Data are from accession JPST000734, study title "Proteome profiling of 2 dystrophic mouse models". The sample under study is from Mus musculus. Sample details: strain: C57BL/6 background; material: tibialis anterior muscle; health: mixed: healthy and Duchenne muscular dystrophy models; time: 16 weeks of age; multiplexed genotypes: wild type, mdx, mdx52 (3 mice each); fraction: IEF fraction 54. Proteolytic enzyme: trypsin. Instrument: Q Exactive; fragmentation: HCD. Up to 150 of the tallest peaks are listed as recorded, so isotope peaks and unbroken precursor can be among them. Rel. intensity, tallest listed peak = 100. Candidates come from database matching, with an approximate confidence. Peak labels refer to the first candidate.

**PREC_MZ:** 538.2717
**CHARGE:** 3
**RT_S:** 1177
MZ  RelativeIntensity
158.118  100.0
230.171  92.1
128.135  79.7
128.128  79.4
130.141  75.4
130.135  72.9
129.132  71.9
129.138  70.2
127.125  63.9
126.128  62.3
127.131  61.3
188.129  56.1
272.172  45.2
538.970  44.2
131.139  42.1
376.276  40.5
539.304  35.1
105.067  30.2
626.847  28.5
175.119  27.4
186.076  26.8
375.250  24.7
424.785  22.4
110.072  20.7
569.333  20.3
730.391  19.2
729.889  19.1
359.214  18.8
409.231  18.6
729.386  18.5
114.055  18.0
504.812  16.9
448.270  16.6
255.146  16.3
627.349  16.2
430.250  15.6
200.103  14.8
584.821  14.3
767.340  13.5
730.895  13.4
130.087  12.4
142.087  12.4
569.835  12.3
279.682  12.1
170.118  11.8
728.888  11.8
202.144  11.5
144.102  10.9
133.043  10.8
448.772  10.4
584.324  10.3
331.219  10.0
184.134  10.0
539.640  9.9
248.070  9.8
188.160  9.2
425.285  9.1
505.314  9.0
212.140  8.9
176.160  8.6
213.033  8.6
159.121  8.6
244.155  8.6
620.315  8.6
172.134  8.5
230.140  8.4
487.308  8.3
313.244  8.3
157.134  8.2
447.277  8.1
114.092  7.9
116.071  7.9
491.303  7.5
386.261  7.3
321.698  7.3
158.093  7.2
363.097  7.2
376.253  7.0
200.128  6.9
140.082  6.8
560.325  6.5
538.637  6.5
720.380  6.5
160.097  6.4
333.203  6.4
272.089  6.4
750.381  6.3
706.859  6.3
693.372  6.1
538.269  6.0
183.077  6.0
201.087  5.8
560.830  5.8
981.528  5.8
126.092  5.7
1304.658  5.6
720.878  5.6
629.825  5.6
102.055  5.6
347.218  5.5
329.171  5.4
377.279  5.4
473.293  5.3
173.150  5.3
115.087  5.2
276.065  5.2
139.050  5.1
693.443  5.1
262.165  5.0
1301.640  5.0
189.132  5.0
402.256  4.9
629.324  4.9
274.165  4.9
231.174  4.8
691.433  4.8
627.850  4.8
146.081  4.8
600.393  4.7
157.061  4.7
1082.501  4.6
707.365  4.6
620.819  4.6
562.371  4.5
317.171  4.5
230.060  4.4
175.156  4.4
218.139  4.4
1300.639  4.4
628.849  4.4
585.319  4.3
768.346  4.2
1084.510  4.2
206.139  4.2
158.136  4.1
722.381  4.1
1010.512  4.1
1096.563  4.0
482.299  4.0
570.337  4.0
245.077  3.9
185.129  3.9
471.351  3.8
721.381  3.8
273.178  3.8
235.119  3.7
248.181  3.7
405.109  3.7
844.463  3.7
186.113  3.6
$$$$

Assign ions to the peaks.
175.119,y1
272.172,y2
409.231,y3
448.270,y5(2+)
504.812,y6(2+)
569.333,y7(2+)
626.847,y8(2+)
706.859,y9(2+)
750.381,y10(2+)
114.055,b1
201.087,b2
158.093,y1-17
255.146,y2-17
560.325,y7-18(2+)
183.077,b2-18
538.269,p(3+)
363.097,int(SC(cam)D)
405.109,int(C(cam)DE)
600.393,int(EIK(tmt))
102.055,Imm-E
110.072,Imm-H
133.043,Imm-C(cam)
230.171,intact tag
126.128,tag reporter
127.125,tag reporter
127.131,tag reporter
128.128,tag reporter
128.135,tag reporter
129.132,tag reporter
129.138,tag reporter
130.135,tag reporter
130.141,tag reporter
131.139,tag reporter
231.174,intact tag iso1
273.178,y2 iso1
448.772,y5(2+) iso1
505.314,y6(2+) iso1
560.830,y7-18(2+) iso1
569.835,y7(2+) iso1
570.337,y7(2+) iso2
627.349,y8(2+) iso1
627.850,y8(2+) iso2
707.365,y9(2+) iso1

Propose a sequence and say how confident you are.
* (ac)-ASC(cam)DEIK(tmt)EHPR [near certain, 99%]

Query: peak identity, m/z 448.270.
m/z 448.270 is labelled y5(2+), which refers to the last 5 residues (KEHPR), charge 2+.

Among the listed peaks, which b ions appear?
b1 and b2.